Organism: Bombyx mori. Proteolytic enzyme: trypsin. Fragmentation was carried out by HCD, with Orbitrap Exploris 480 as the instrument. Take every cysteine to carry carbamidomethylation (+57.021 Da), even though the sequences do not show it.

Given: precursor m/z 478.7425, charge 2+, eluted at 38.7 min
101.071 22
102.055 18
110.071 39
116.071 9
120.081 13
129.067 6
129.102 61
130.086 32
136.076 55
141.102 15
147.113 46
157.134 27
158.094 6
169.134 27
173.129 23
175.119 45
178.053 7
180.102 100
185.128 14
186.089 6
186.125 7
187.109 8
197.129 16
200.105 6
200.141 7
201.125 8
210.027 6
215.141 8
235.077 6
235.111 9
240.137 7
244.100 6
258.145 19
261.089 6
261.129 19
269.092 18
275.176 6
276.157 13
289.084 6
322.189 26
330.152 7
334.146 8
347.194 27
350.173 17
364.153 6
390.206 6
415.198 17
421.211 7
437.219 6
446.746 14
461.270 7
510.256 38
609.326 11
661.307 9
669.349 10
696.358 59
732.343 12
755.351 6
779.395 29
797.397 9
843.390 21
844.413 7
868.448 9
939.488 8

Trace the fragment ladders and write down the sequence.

Neutral precursor mass: 955.470 Da, from m/z 478.7425 at charge 2+.

y ions read from the C-terminal end; the starting point is water plus a proton (19.018):
y1 147.113: +128.095 = K
y2 276.157: +129.044 = E
y3 347.194: +71.037 = A
y4 510.256: +163.062 = Y
y5 609.326: +99.070 = V
y6 696.358: +87.032 = S
y7 843.390: +147.032 = M(+15.99)
Final y -> MH+: 113.09 = L/I

Match = LM[+15.9949]SVYAEK, mass (calc.) = 955.468 Da. The masses do not tell L from I, so that choice is not read from the ladders.

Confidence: 0.99
Peak labels: E immonium = 102.06, y_1-H2O = 129.10, y_1-NH3 = 130.09, Y immonium = 136.08, y_1 = 147.11, b_2-CH4SO = 197.13, y_2-H2O = 258.15, b_2 = 261.13, y_2 = 276.16, b_3-H2O = 330.15, internal-M[+15.9949]SV = 334.15, y_3 = 347.19, internal-SVY = 350.17, internal-YAE = 364.15, internal-SVYA = 421.21, prec-CH4SO 2+ = 446.75, y_4 = 510.26, y_5 = 609.33, y_6 = 696.36, y_7-CH4SO = 779.40, y_7 = 843.39